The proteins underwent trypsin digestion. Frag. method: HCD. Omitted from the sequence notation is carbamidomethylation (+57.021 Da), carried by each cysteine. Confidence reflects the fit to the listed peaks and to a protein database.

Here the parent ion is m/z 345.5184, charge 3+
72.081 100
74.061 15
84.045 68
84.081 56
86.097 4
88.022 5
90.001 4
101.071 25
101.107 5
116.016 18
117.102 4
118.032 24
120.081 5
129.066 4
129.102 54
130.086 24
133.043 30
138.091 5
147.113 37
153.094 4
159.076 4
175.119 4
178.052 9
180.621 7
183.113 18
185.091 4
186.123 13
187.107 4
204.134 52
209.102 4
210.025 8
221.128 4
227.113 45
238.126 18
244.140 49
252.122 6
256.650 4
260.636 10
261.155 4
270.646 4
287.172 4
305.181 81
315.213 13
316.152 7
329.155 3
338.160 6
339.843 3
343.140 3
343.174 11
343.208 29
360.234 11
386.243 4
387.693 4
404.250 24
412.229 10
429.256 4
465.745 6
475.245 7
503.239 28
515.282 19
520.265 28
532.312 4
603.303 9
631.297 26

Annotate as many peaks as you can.
147.11 -> y1 +K, 74.06 -> y1++, 204.13 -> y2 +G, 305.18 -> y3 +T, 153.09 -> y3++, 404.25 -> y4 +V, 532.31 -> y5 +Q, 244.14 -> b2 +SR, 343.21 -> b3 +V, 503.24 -> b4 +C, 252.12 -> b4++, 631.30 -> b5 +Q, 316.15 -> b5++, 129.10 -> y1-H2O, 130.09 -> y1-NH3, 186.12 -> y2-H2O, 187.11 -> y2-NH3, 287.17 -> y3-H2O, 386.24 -> y4-H2O, 515.28 -> y5-NH3, 338.16 -> y6-NH3++, 387.69 -> y7-NH3++, 465.75 -> y8-NH3++, 227.11 -> b2-NH3, 315.21 -> a3, 475.25 -> a4, 603.30 -> a5, 339.84 -> prec-NH3+++, 159.08 -> internal TG, 72.08 -> imm V, 84.05 -> imm Q-NH3, 84.08 -> imm K-NH3, 101.07 -> imm Q, 101.11 -> imm K, 133.04 -> imm C(cam)

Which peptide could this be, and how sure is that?
SRVCQVTGK
Chance of being right: 99%

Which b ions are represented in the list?
b2, b3, b4 and b5.

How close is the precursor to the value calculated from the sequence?
Expected m/z 345.5186; deviation -0.5 ppm.

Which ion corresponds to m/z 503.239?
The ion b4 gives the peak at m/z 503.239; it corresponds to the first 4 residues (SRVC), charge 1+.

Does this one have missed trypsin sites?
Missed cleavages: 1; C-terminal to R2.